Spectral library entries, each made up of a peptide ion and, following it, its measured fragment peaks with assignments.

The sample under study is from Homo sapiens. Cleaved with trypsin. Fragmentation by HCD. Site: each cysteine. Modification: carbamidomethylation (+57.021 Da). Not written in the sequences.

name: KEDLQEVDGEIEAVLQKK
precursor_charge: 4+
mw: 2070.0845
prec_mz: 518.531
productMz: [129.066, 129.103, 130.050, 147.113, 149.046, 167.056, 173.056, 183.114, 187.072, 201.124, 215.140, 221.085, 223.065, 225.044, 239.095, 240.136, 241.083, 242.151, 243.135, 258.147, 275.208, 281.052, 283.032, 284.090, 294.953, 299.063, 300.157, 302.100, 326.969, 341.020, 344.978, 351.168, 355.164, 359.029, 369.178, 373.174, 383.155, 385.258, 386.244, 403.268, 413.267, 415.038, 415.183, 458.263, 464.797, 468.248, 477.826, 484.207, 486.260, 495.837, 503.284, 516.354, 557.829, 558.329, 614.320, 615.340, 615.425, 686.460, 720.899, 726.335, 743.361, 797.494, 815.502, 928.591]
rel: [3, 6, 2, 3, 15, 7, 5, 6, 4, 4, 3, 4, 5, 3, 7, 6, 5, 5, 3, 6, 5, 36, 4, 3, 3, 100, 3, 14, 3, 3, 19, 3, 4, 12, 3, 6, 2, 1, 3, 3, 4, 19, 3, 2, 3, 3, 4, 4, 9, 3, 14, 10, 5, 5, 4, 9, 3, 13, 2, 4, 9, 2, 14, 6]
label: [null, "y1-H2O", null, "y1", null, null, null, null, null, null, null, null, null, null, null, "b2-H2O", null, null, null, "b2", "y2", null, null, "internal DGE-H2O", null, null, "internal GEI", "internal DGE", null, null, null, null, "b3-H2O", null, null, "b3", null, "y3-H2O", "y3-NH3", "y3", null, null, "internal DGEI", "a4", "y8(2+)", "b4-H2O", null, null, "b4", null, null, "y4", "y10(2+)", "y10(2+) isotope", "b5", "y11(2+)", "y5", "y6", null, "b6-NH3", "b6", "y7-H2O", "y7", "y8"]
Conf.: 99%

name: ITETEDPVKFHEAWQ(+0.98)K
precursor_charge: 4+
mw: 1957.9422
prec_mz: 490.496
productMz: [110.072, 112.077, 129.103, 130.066, 130.087, 140.071, 142.123, 147.114, 152.108, 159.092, 167.082, 168.066, 169.134, 170.046, 185.093, 187.145, 195.078, 197.130, 203.104, 213.088, 215.140, 221.128, 227.067, 231.099, 240.136, 245.078, 258.146, 276.155, 285.136, 312.157, 316.130, 324.120, 325.225, 342.131, 346.126, 400.193, 424.227, 454.284, 462.237, 472.295, 533.274, 537.775, 542.270, 562.785, 587.311, 609.355, 613.312, 635.837, 644.304, 653.275, 662.318, 671.292, 693.351, 731.409, 738.398, 799.381, 800.374, 808.397, 809.421, 928.437, 946.447, 995.513, 1074.543, 1124.557]
rel: [15, 9, 77, 12, 33, 60, 64, 35, 14, 18, 13, 32, 55, 13, 43, 63, 15, 34, 100, 48, 29, 9, 12, 72, 15, 17, 29, 20, 14, 12, 11, 18, 16, 11, 25, 13, 16, 12, 27, 14, 50, 28, 10, 10, 13, 10, 9, 91, 13, 15, 43, 18, 18, 13, 13, 49, 27, 17, 19, 23, 61, 11, 28, 12]
label: ["imm(H)", null, "y1-H2O", null, "y1-NH3", null, null, "y1", null, "imm(W)", null, null, null, null, "internal DP-CO", "a2", null, "b2-H2O", "internal TE-CO", "internal DP", "b2", null, "internal ED-H2O", "internal TE", null, "internal ED", "y2-H2O", "y2", "internal FH", "internal DPV", "internal WQ(+0.98)", "internal EDP-H2O", "internal PVK", "internal EDP", "internal TED", "y6(2+)", "y10(3+)", null, "y3", "internal PVKF", "y4", "y8(2+)", null, null, "y9(2+)", "internal PVKFH", null, "y10(2+)", "y5-H2O", null, "y5", "b6-H2O", "y11(2+)", null, "internal PVKFHE", "y6", null, "y13(2+)", null, "y7-H2O", "y7", "b9-H2O", "y8", null]
Conf.: 99%